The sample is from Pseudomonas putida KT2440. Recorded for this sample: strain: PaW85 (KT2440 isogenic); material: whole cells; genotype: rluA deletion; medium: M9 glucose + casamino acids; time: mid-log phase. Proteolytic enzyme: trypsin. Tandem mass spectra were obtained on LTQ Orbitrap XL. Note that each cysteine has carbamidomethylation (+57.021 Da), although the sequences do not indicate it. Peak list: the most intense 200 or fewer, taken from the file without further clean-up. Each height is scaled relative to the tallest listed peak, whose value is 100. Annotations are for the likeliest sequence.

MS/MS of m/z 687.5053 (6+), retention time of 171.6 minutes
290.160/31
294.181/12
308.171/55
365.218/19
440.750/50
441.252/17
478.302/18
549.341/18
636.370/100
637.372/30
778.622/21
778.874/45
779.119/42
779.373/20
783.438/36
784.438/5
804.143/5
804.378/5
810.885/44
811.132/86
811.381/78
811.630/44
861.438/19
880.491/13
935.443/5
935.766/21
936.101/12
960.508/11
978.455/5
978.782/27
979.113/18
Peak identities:
| m/z | ion |
|---|---|
| 290.160 | b3-H2O |
| 294.181 | y2 |
| 308.171 | b3 |
| 365.218 | y3 |
| 440.750 | y8²⁺ |
| 441.252 | y8²⁺ iso1 |
| 478.302 | y4 |
| 549.341 | y5 |
| 636.370 | y6 |
| 637.372 | y6 iso1 |
| 783.438 | y7 |
| 784.438 | y7 iso1 |
| 861.438 | b8 |
| 880.491 | y8 |
| 960.508 | b9 |
Best match: GIHPDLIDVPKDEVKPEQFDERHADDDEPFSALAFK
Match probability: 0.90
Next best: -
PTMs: none | Formula: C184H275N47O61 | Calculated monoisotopic mass: 4118.9862 Da | Precursor error: +0.5 ppm | Bond coverage: 10 of 35 | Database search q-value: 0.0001 | Species: Pseudomonas putida | Neutral mass: 4118.988 Da | Stretches of unproven order: G1-H3, P4-D8, P10-E28, F35-K36